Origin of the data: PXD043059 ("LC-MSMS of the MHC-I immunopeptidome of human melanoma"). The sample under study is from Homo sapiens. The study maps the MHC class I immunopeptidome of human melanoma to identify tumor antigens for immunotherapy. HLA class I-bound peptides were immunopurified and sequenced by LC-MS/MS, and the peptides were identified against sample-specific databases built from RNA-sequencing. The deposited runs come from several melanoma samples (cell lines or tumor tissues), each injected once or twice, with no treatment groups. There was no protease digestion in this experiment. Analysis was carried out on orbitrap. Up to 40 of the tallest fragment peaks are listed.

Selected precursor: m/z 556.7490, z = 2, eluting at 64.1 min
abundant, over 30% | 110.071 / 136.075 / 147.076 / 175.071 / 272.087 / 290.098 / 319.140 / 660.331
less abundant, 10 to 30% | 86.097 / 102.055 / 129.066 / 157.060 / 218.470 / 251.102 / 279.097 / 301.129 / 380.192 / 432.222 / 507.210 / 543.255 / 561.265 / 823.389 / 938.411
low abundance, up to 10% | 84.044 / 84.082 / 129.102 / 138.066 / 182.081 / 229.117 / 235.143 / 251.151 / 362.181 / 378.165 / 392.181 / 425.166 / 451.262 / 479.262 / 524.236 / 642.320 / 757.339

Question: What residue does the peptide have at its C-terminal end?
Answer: Tyrosine [Y].

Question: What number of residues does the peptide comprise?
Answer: 9 residues in total.

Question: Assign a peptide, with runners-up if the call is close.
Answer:
1. SSDYVEIHY - firm, 99%

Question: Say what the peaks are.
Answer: 84.04 Imm-E-H2O; 86.10 Imm-L/I; 102.06 Imm-E; 110.07 Imm-H; 136.08 Imm-Y; 147.08 a2; 157.06 b2-H2O; 175.07 b2; 182.08 y1; 229.12 internal VE; 251.10 internal DY-CO; 251.15 internal IH; 272.09 b3-H2O; 279.10 internal DY; 290.10 b3; 301.13 y2-H2O; 319.14 y2; 362.18 internal EIH-H2O; 378.17 internal DYV; 380.19 internal EIH; 392.18 internal YVE; 432.22 y3; 479.26 internal VEIH; 507.21 internal DYVE; 543.26 y4-H2O; 561.27 y4; 642.32 y5-H2O; 660.33 y5; 823.39 y6; 938.41 y7

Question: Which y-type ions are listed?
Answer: y1, y2, y3, y4, y5, y6 and y7.

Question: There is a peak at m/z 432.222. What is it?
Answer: The ion observed at m/z 432.222 is y3. It represents the last 3 residues (IHY), charge 1+.

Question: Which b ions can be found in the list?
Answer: b2 and b3.